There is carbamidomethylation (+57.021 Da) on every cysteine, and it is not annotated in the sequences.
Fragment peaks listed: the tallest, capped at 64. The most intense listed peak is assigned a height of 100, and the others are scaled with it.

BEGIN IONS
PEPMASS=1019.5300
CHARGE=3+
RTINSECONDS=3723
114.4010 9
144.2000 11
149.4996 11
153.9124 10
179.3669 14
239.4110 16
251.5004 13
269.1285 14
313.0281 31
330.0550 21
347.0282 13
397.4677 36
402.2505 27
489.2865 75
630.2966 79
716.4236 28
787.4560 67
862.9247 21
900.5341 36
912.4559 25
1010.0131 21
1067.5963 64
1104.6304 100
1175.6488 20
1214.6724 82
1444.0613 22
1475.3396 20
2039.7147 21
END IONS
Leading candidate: LNTDWPALEDLVLQDSAAGFIANLSVQR
Confidence in the match: fairly high, 90%
PTMs: none
Formula: C136H214N36O44
Monoisotopic mass: 3055.5615 Da
Source protein: Prolyl 4-hydroxylase subunit alpha-2 (P4HA2, O15460)
Position in protein: 93-120
Species: Homo sapiens
Precursor neutral mass: 3055.568 Da
Stretches of unproven order: L1-W5, P6-A17, G19-F20, N23-L24, V26-R28
Assignments:
402.2505 → y3
489.2865 → y4
716.4236 → y6
787.4560 → y7
900.5341 → y8
1104.6304 → y10
1175.6488 → y11
630.2966 → b5

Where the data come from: The biological source of the sample is Homo sapiens. The sample was digested using trypsin. The fragments were produced by HCD.